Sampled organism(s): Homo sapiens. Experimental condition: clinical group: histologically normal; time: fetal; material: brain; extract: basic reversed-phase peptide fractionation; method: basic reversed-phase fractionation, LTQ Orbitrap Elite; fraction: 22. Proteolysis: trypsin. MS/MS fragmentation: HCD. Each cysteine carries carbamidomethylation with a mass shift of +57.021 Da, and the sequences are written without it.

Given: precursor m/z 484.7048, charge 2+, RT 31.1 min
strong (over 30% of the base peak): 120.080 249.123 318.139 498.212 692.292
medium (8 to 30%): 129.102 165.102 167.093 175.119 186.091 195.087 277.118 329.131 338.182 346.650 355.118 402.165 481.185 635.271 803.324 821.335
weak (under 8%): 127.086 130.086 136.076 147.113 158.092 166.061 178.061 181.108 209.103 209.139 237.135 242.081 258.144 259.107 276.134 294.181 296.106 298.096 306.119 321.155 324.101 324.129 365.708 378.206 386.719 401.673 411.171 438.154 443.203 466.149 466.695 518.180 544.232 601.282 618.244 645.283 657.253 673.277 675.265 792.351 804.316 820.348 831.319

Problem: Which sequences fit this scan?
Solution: FQ[Deamidated]GHCYR (confidence 99%)

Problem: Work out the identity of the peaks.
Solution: 175.119 y1 | 338.182 y2 | 498.212 y3 | 635.271 y4 | 318.139 y4(2+) | 692.292 y5 | 346.650 y5(2+) | 821.335 y6 | 411.171 y6(2+) | 277.118 b2 | 158.092 y1-NH3 | 321.155 y2-NH3 | 481.185 y3-NH3 | 618.244 y4-NH3 | 675.265 y5-NH3 | 259.107 b2-H2O | 249.123 a2 | 167.093 internal GH-CO | 195.087 internal GH | 296.106 internal CY-CO | 298.096 internal HC | 324.101 internal CY | 324.129 internal Q[Deamidated]GH | 355.118 internal GHC | 518.180 internal GHCY | 120.080 Imm-F | 136.076 Imm-Y